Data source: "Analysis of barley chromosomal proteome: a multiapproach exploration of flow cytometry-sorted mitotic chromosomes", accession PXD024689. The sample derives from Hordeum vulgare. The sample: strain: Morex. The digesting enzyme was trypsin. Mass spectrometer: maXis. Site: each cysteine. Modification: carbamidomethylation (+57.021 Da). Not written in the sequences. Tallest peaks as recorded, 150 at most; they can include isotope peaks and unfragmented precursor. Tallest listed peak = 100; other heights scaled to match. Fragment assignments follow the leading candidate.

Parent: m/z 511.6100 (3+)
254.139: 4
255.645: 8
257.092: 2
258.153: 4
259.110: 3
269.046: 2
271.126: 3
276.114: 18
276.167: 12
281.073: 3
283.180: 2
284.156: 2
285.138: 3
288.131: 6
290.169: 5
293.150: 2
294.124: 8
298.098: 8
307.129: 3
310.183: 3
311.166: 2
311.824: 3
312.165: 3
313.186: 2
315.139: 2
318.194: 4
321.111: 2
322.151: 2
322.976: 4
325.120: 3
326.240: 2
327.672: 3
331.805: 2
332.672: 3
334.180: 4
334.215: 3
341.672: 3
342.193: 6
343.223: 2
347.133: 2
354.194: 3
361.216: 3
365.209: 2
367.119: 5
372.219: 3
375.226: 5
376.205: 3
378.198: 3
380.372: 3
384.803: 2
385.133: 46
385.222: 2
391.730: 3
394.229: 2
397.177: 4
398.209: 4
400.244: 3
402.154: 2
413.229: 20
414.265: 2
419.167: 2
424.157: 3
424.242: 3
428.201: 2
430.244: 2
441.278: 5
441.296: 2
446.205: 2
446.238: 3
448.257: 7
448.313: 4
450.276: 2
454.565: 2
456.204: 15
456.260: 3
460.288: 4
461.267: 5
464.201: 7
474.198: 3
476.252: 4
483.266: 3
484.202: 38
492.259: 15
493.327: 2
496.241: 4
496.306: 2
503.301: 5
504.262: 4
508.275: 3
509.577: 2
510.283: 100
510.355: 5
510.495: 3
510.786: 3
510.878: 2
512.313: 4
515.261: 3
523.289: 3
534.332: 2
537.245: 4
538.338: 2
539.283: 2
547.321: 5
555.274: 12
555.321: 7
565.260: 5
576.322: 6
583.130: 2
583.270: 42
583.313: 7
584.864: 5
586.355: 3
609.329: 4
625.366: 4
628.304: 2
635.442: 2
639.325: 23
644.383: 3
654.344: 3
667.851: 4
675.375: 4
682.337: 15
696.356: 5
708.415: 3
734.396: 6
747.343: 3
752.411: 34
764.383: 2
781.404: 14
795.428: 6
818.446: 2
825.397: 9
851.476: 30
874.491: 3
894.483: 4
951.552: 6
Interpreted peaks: 276.17 (y2) | 413.23 (y3) | 255.65 (y4^2) | 639.33 (y5) | 752.41 (y6) | 851.48 (y7) | 667.85 (y11^2) | 446.21 (b4) | 583.27 (b5) | 682.34 (b6) | 341.67 (b6^2) | 781.40 (b7) | 894.48 (b8) | 258.15 (y2-H2O) | 311.17 (y5-H2O^2) | 734.40 (y6-H2O) | 428.20 (b4-H2O) | 565.26 (b5-H2O) | 332.67 (b6-H2O^2) | 555.27 (a5) | 654.34 (a6) | 367.12 (int SCH-H2O) | 385.13 (int SCH) | 484.20 (int VSCH)
Best hit: VVSCHVVLEPHTR, 0.99
Chemical formula: C66H109N21O19S | Theoretical neutral mass: 1531.7929 Da | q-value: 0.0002 | Precursor neutral mass: 1531.808 Da